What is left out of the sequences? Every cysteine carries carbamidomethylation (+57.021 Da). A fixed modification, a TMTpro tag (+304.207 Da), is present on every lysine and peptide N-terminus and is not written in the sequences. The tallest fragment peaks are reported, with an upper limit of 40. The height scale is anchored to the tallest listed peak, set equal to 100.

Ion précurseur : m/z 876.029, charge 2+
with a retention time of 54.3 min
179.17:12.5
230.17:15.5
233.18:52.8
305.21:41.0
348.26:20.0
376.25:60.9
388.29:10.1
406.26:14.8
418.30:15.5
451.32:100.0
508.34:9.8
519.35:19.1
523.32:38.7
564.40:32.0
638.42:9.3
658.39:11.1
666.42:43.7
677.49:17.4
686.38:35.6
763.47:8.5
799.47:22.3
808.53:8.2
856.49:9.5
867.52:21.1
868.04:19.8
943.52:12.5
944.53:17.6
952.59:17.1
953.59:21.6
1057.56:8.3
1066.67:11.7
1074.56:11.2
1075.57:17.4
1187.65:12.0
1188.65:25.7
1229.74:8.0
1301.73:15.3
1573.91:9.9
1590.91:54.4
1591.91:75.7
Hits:
- AFYLGSMLIK (very high)
PTMs: only the fixed ones; Backbone bonds with an ion: 9 of 9; Protein match: Ankyrin repeat and sterile alpha motif domain-containing protein 1B (ANKS1B, Q7Z6G8); Protein positions: 1064-1073; Protein's organism: Homo sapiens; Observed mass: 1750.043 Da; Residues whose order the peaks leave open: none
Labelled peaks:
179.17:12.5 (?)
230.17:15.5 (?)
233.18:52.8 (?)
305.21:41.0 (intact tag)
348.26:20.0 (a1)
376.25:60.9 (b1)
388.29:10.1 (?)
406.26:14.8 (?)
418.30:15.5 (?)
451.32:100.0 (y1)
508.34:9.8 (?)
519.35:19.1 (?)
523.32:38.7 (b2)
564.40:32.0 (y2)
638.42:9.3 (?)
658.39:11.1 (a3)
666.42:43.7 (?)
677.49:17.4 (y3)
686.38:35.6 (b3)
763.47:8.5 (?)
799.47:22.3 (b4)
808.53:8.2 (y4)
856.49:9.5 (b5)
867.52:21.1 (p-NH3++)
868.04:19.8 (?)
943.52:12.5 (b6)
944.53:17.6 (?)
952.59:17.1 (y6)
953.59:21.6 (?)
1057.56:8.3 (?)
1066.67:11.7 (?)
1074.56:11.2 (b7)
1075.57:17.4 (?)
1187.65:12.0 (b8)
1188.65:25.7 (?)
1229.74:8.0 (?)
1301.73:15.3 (?)
1573.91:9.9 (?)
1590.91:54.4 (?)
1591.91:75.7 (?)

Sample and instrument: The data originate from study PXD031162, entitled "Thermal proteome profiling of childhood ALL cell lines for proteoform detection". This sample is of Homo sapiens origin. Sample conditions: material: cells; health: childhood B cell precursor acute lymphoblastic leukemia; extract: soluble protein after heat treatment; fraction: 56. Proteins were subjected to digestion with trypsin. Data were collected with HCD fragmentation on Q Exactive HF.